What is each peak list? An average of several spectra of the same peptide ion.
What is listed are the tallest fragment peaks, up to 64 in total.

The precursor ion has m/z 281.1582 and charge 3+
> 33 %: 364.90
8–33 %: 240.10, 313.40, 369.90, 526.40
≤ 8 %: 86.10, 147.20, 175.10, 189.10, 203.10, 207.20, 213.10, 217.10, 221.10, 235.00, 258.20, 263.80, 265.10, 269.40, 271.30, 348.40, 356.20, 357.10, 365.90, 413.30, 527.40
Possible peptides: {"LCVLHEK": 0.99}
Theoretical neutral mass: 840.4528 Da | Explained intensity: 65% | Bonds covered: 5 of 6 | Organism: Bos taurus | Order not shown by the fragments: H5-E6
Annotation: 147.20: y1, 413.30: y3, 526.40: y4, 263.80: y4++, 313.40: y5++, 364.90: y6++, 217.10: b2, 258.20: y2-H2O, 189.10: a2, 527.40: y4 iso1

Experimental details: Species of origin: Bos taurus. Note that fragmentation was by CID. Low-resolution MS/MS; allow 0.5 m/z on fragment masses.